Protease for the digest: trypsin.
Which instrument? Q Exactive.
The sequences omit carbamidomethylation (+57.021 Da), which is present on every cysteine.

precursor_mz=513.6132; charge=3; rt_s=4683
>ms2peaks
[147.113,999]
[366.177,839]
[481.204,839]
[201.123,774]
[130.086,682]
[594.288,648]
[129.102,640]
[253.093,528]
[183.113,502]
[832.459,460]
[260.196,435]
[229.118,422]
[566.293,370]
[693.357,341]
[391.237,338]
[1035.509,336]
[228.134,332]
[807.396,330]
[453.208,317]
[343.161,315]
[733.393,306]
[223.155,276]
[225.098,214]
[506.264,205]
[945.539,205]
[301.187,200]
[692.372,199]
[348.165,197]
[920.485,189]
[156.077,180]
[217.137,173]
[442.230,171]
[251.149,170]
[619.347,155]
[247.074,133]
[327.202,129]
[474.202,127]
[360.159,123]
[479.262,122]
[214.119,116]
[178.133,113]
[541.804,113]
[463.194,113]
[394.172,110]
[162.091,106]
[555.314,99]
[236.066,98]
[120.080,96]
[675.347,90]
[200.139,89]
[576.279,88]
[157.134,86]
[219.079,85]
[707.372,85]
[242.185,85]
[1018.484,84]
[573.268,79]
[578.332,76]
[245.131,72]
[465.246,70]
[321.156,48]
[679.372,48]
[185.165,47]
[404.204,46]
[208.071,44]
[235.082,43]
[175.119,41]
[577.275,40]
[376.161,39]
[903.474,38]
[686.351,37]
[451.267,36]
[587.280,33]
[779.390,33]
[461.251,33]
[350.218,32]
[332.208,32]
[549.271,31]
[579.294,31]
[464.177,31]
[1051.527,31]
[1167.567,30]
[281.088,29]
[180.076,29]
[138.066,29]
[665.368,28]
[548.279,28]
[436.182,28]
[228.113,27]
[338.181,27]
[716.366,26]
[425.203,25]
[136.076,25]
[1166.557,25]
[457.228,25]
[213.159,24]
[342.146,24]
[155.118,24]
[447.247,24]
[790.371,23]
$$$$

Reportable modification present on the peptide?
No modification to report.

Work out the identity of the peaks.
mz,ion
129.102,y1-H2O+
130.086,y1-NH3+
147.113,y1+
201.123,a2+
229.118,b2+
242.185,y2-H2O+
260.196,y2+
327.202,internal IVN
343.161,internal NLD
350.218,internal HIV
360.159,internal LDM
366.177,internal LDH
391.237,y3+
442.230,internal VNLD
457.228,b4+
465.246,internal DHIV
474.202,internal NLDM
479.262,internal LDHI
481.204,internal DLDH
506.264,y4+
541.804,y9++
566.293,a5+
576.279,b5-H2O+
594.288,b5+
619.347,y5+
679.372,a6+
707.372,b6+
716.366,y6-NH3+
733.393,y6+
832.459,y7+
920.485,b8+
945.539,y8+

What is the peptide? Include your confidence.
1. LDLDHIVNLDMLK (high, 99%)